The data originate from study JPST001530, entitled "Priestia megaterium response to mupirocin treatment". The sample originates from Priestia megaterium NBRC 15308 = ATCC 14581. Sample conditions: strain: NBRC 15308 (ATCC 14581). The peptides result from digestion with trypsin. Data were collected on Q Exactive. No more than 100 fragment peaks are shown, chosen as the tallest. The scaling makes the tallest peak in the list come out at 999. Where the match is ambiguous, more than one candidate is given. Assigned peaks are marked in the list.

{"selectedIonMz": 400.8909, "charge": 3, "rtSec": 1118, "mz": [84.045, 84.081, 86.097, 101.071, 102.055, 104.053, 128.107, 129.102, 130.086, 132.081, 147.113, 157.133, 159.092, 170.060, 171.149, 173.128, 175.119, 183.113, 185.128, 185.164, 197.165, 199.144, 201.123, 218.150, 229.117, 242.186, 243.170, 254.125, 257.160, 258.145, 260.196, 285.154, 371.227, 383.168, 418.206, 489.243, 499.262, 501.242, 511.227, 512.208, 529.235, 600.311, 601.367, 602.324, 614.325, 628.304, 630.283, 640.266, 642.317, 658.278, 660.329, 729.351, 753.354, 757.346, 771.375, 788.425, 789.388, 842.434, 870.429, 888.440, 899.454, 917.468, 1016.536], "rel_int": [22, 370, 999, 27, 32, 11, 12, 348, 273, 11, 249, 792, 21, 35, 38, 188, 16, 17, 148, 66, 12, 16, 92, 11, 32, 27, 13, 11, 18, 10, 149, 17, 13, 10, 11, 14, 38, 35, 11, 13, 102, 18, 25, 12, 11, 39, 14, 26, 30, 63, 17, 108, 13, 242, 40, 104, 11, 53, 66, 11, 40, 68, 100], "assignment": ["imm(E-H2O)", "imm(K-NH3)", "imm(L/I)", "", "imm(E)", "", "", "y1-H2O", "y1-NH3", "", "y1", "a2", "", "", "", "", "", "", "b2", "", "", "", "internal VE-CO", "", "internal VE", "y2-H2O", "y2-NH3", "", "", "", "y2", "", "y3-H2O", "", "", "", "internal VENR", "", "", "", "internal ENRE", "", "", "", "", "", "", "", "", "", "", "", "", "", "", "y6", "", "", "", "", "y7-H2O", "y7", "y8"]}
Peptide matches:
  ALVENREELK (confidence 0.99)
Error: -0.1 ppm; Share of listed intensity explained: 74%; Backbone bonds with an ion: 5 of 9; Neutral mass: 1199.651 Da; Residues the ladder does not order: A1-L2, N5-E8